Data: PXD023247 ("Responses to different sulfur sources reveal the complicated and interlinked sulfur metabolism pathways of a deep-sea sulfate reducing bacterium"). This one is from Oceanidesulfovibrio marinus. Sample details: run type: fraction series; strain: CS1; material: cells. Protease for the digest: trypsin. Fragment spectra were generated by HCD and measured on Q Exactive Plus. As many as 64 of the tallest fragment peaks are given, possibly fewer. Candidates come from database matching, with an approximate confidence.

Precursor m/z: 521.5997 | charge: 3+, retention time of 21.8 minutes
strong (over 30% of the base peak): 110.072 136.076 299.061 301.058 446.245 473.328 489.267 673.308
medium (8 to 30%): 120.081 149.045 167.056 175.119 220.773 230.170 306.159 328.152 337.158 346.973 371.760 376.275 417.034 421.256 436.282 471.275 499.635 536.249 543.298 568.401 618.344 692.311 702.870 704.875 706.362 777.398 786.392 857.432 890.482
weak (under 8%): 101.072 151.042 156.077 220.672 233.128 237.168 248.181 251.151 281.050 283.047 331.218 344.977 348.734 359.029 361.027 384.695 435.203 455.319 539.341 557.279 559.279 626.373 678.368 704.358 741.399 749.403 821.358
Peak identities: 175.12: y1, 306.16: y2, 435.20: y3, 536.25: y4, 673.31: y5, 337.16: y5^2+, 786.39: y6, 857.43: y7, 559.28: y9^2+, 331.22: b1, 446.25: b2, 543.30: b3, 706.36: b4, 777.40: b5, 890.48: b6, 328.15: y5-H2O^2+, 384.70: y6-H2O^2+, 678.37: a4, 749.40: a5, 251.15: int LH, 110.07: immonium H, 136.08: immonium Y, 230.17: whole tag
Sequence: (tmt)-TDPYALHTEMR
Est. probability: 0.99
Elemental formula: C65[13C]4H108N17[15N]O21S; Precursor mass error: +0.7 ppm; Matched intensity: 46%; Backbone bonds with an ion: 10 of 10; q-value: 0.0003; Source protein: 1,4-alpha-glucan branching enzyme GlgB (glgB, A0A6P1ZLC7); Location: 107-117; Species: Oceanidesulfovibrio marinus